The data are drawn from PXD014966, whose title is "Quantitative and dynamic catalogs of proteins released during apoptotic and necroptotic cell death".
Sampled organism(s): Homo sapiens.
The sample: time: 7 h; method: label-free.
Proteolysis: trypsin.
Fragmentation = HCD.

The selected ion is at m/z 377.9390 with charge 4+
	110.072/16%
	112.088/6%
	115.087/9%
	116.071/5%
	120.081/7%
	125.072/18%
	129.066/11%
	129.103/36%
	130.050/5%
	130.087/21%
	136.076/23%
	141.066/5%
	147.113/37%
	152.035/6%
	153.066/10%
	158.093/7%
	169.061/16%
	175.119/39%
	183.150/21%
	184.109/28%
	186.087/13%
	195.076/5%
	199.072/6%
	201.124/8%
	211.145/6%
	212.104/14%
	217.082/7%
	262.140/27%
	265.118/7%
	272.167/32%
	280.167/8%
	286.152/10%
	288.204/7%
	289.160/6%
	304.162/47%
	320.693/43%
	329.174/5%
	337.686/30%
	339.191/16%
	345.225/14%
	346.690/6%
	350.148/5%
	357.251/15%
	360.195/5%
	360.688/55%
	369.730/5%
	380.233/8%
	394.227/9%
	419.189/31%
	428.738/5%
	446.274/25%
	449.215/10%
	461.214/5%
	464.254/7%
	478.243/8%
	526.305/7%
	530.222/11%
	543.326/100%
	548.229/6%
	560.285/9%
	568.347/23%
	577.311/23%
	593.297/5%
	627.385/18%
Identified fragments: 175.119 y1, 304.162 y2, 419.189 y3, 548.229 y4, 478.243 b4, 577.311 b5, 289.160 b5++, 337.686 b6++, 394.227 b7++, 158.093 y1-NH3, 286.152 y2-H2O, 530.222 y4-H2O, 461.214 b4-NH3, 560.285 b5-NH3, 329.174 b6-NH3++, 428.738 b8-H2O++, 350.148 internal-PDH, 449.215 internal-PDHV, 110.072 Imm-H, 112.088 Imm-R-NH3
Peptide candidates:
  KPDHVPISSEDER 0.99
Elemental formula: C63H101N19O24 | Calculated monoisotopic mass: 1507.7267 Da | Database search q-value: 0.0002 | Protein's organism: Homo sapiens | Residues the ladder does not order: K1-H4